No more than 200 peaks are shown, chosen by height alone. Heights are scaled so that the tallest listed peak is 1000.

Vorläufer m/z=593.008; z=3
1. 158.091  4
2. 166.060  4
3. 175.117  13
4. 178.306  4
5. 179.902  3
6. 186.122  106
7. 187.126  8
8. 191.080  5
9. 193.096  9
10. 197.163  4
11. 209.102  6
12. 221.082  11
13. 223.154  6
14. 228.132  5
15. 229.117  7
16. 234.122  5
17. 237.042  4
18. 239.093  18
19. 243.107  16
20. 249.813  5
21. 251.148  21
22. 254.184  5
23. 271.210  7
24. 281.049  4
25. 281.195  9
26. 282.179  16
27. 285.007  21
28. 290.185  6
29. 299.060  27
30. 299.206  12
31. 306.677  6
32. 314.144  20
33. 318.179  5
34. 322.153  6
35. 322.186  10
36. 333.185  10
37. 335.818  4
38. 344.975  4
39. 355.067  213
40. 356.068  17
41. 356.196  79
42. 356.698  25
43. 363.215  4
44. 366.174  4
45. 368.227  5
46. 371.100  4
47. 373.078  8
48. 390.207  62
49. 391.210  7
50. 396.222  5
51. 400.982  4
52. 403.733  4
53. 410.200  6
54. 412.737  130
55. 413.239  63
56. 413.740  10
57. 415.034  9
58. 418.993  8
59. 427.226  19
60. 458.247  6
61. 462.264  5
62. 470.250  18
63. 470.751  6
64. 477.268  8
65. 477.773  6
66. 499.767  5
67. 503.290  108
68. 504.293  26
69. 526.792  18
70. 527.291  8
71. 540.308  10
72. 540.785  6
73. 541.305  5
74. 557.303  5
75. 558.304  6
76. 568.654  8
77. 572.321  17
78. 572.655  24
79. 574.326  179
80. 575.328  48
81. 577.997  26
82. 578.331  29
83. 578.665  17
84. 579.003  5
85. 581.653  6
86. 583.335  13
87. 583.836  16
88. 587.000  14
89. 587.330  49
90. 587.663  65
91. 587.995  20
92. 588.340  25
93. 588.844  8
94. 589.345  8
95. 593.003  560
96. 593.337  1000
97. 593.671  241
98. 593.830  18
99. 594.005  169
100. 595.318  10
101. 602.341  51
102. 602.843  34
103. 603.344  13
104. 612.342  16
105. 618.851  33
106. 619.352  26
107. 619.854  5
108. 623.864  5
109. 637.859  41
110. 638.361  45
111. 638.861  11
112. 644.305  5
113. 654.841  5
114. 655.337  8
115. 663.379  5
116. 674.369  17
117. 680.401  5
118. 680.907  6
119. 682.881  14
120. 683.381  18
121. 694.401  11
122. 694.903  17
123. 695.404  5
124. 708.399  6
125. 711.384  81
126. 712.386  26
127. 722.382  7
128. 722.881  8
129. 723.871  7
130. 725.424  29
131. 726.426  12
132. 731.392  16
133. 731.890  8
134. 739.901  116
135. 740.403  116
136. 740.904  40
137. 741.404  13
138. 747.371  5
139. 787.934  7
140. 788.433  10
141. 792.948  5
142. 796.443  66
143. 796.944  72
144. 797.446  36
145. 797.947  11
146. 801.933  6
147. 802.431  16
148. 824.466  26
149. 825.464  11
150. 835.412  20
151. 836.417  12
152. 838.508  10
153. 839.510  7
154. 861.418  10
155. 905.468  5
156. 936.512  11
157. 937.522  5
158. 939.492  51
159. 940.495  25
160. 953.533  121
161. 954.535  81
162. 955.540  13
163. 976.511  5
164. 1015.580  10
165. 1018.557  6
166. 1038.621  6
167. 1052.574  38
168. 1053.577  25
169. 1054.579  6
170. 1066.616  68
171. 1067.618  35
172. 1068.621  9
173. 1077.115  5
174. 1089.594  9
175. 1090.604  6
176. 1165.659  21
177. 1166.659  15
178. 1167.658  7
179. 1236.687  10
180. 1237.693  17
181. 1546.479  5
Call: K(cam)LNQALLDLHALGSAR
Reliability: tentative, 50%
Other possibilities: (cam)-KLNQALLDLHALGSAR (tentative, 40%)
Too few site-determining ions to place the modification firmly.
Protein match: Ferritin light chain (FTL, P02792)
Protein's organism: Homo sapiens
Peak annotations under the best match: 158.091 -> y1-NH3, 175.117 -> y1, 209.102 -> int(HA), 223.154 -> int(LH-CO), 228.132 -> int(LN), 229.117 -> int(LD), 243.107 -> int(NQ), 251.148 -> int(LH), 271.210 -> a2, 281.195 -> b2-H2O, 282.179 -> b2-NH3, 299.206 -> b2, 306.677 -> b5++, 314.144 -> int(NQA), 322.186 -> int(LHA), 333.185 -> y3, 356.196 -> y7++, 356.698 -> y7++ iso1, 363.215 -> b6++, 366.174 -> int(DLH), 390.207 -> y4, 391.210 -> y4 iso1, 396.222 -> b3-NH3, 403.733 -> y8-H2O++, 412.737 -> y8++, 413.239 -> int(ALLD), 427.226 -> int(LNQA), 470.250 -> y9++, 470.751 -> y9++ iso1, 477.268 -> b8++, 477.773 -> b8++ iso1, 503.290 -> y5, 504.293 -> y5 iso1, 526.792 -> y10++, 527.291 -> y10++ iso1, 541.305 -> b4, 557.303 -> y6-NH3, 574.326 -> y6, 575.328 -> y6 iso1, 583.335 -> y11++, 583.836 -> y11++ iso1, 587.000 -> precursor-H2O+++, 587.330 -> precursor-NH3+++, 587.663 -> precursor-NH3+++ iso1, 587.995 -> precursor-NH3+++ iso2, 593.003 -> precursor+++, 593.337 -> precursor+++ iso1, 593.671 -> precursor+++ iso2, 594.005 -> precursor+++ iso3, 595.318 -> b5-NH3, 602.341 -> b10++, 602.843 -> b10++ iso1, 603.344 -> b10++ iso2, 612.342 -> b5, 618.851 -> y12++, 619.352 -> y12++ iso1, 619.854 -> y12++ iso2, 637.859 -> b11++, 638.361 -> b11++ iso1, 638.861 -> b11++ iso2, 674.369 -> y13-NH3++, 682.881 -> y13++, 683.381 -> y13++ iso1, 694.401 -> b12++, 694.903 -> b12++ iso1, 695.404 -> b12++ iso2, 708.399 -> b6-NH3, 711.384 -> y7, 712.386 -> y7 iso1, 725.424 -> b6, 726.426 -> b6 iso1, 731.392 -> y14-NH3++, 731.890 -> y14-NH3++ iso1, 739.901 -> y14++, 740.403 -> y14++ iso1, 740.904 -> y14++ iso2, 741.404 -> y14++ iso3, 787.934 -> y15-NH3++, 788.433 -> y15-NH3++ iso1, 792.948 -> b15-H2O++, 796.443 -> y15++, 796.944 -> y15++ iso1, 797.446 -> y15++ iso2, 797.947 -> y15++ iso3, 824.466 -> y8, 825.464 -> y8 iso1, 838.508 -> b7, 839.510 -> b7 iso1, 936.512 -> b8-NH3, 937.522 -> b8-NH3 iso1, 939.492 -> y9, 940.495 -> y9 iso1, 953.533 -> b8, 954.535 -> b8 iso1, 955.540 -> b8 iso2, 1038.621 -> a9, 1052.574 -> y10, 1053.577 -> y10 iso1, 1054.579 -> y10 iso2, 1066.616 -> b9, 1067.618 -> b9 iso1, 1068.621 -> b9 iso2, 1165.659 -> y11, 1166.659 -> y11 iso1, 1167.658 -> y11 iso2, 1236.687 -> y12

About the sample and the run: The sample derives from Homo sapiens. Enzymatic digestion was performed using trypsin. Tandem mass spectra were obtained on Orbitrap Fusion Lumos by means of HCD fragmentation.